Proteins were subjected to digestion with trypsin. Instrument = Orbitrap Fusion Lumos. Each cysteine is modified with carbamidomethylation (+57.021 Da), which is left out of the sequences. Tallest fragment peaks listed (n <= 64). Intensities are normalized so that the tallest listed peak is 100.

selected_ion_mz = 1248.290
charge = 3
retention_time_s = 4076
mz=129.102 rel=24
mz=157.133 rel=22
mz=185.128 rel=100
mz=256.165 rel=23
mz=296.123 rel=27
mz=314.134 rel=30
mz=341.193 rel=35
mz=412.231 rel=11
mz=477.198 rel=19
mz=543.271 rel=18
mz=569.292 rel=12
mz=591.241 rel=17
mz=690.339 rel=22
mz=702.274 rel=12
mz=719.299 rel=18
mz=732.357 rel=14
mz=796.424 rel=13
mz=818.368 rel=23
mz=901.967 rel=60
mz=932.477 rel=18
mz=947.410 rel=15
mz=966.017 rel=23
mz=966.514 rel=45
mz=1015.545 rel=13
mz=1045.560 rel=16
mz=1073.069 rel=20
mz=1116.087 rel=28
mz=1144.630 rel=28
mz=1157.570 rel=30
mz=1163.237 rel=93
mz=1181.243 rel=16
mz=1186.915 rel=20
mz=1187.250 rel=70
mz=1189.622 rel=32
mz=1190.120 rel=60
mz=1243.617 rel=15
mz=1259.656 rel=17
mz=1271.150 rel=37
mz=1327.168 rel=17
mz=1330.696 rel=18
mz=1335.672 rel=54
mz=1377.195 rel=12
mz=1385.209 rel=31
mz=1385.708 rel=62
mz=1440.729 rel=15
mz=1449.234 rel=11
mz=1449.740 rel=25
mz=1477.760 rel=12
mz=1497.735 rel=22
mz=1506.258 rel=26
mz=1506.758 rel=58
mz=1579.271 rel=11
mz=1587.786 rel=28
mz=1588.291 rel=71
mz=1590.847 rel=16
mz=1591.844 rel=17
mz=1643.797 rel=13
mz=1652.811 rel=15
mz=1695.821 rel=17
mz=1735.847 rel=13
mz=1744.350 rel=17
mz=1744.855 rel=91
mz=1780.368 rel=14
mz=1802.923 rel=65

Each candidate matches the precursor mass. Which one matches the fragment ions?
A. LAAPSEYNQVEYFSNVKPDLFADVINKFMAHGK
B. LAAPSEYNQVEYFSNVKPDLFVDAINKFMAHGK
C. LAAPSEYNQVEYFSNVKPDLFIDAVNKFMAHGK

Candidate A.

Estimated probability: 99%
Marked peaks: 341.193 (y_3); 412.231 (y_4); 543.271 (y_5); 690.339 (y_6); 932.477 (y_8); 1045.560 (y_9); 1144.630 (y_10); 1259.656 (y_11); 1330.696 (y_12); 1477.760 (y_13); 1590.847 (y_14); 1802.923 (y_16); 901.967 (y_16^2+); 966.017 (y_17^2+); 1015.545 (y_18^2+); 1116.087 (y_20^2+); 1189.622 (y_21^2+); 1271.150 (y_22^2+); 1335.672 (y_23^2+); 1385.209 (y_24^2+); 1449.234 (y_25^2+); 1506.258 (y_26^2+); 1587.786 (y_27^2+); 1695.821 (y_29^2+); 1744.350 (y_30^2+); 1163.237 (y_30^3+); 1186.915 (y_31^3+); 185.128 (b_2); 256.165 (b_3); 569.292 (b_6); 732.357 (b_7); 129.102 (y_1-18); 1327.168 (y_23-17^2+); 1440.729 (y_25-17^2+); 1497.735 (y_26-17^2+); 1579.271 (y_27-17^2+); 1643.797 (y_28-17^2+); 1735.847 (y_30-17^2+); 157.133 (a_2); 296.123 (internal-PSE-18); 314.134 (internal-PSE); 477.198 (internal-PSEY); 591.241 (internal-PSEYN); 719.299 (internal-PSEYNQ); 966.514 (y_17^2+ M+1); 1187.250 (y_31^3+ M+1); 1190.120 (y_21^2+ M+1); 1385.708 (y_24^2+ M+1); 1449.740 (y_25^2+ M+1); 1506.758 (y_26^2+ M+1); 1588.291 (y_27^2+ M+1); 1591.844 (y_14 M+1)